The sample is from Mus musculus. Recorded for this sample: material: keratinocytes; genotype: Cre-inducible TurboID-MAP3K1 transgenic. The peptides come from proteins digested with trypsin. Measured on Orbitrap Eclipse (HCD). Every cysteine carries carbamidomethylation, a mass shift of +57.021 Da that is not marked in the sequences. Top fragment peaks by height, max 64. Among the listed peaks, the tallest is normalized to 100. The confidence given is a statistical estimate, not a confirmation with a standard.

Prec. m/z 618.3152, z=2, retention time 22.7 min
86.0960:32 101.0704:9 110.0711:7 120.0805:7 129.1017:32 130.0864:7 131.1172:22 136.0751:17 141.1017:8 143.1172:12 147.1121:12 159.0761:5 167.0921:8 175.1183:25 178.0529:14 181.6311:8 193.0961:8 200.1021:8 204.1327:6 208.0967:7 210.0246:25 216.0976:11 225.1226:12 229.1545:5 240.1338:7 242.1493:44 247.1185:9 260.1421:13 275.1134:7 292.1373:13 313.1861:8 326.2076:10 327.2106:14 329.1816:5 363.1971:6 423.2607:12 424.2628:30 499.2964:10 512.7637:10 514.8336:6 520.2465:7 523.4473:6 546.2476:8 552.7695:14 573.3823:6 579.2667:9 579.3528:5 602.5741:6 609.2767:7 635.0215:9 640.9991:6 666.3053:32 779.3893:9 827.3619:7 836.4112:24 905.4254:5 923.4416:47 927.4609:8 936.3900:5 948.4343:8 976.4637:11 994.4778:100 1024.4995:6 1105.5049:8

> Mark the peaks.
* 175.1183 = y1 +R
* 363.1971 = y3 +ST
* 579.2667 = y5 +SE
* 666.3053 = y6 +S
* 779.3893 = y7 +L
* 836.4112 = y8 +G
* 923.4416 = y9 +S
* 994.4778 = y10 +A
* 242.1493 = b2 +LQ
* 313.1861 = b3 +A
* 905.4254 = y9-H2O
* 976.4637 = y10-H2O
* 1105.5049 = y11-NH3
* 552.7695 = y11-H2O 2+
* 225.1226 = b2-NH3
* 159.0761 = int AS
* 200.1021 = int QA
* 216.0976 = int ASG
* 329.1816 = int ASGL
* 86.0960 = immonium L/I
* 101.0704 = immonium Q

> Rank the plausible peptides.
  LQASGLSSESTR (0.99)

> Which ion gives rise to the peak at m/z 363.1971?
That peak, m/z 363.1971, is y3: the last 3 residues (STR), charge 1+.

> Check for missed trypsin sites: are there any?
None present.

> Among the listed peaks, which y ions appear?
y1, y3, y5, y6, y7, y8, y9 and y10.

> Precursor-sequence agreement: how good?
Taking 618.3149 as the calculated m/z, the error equals +0.4 ppm.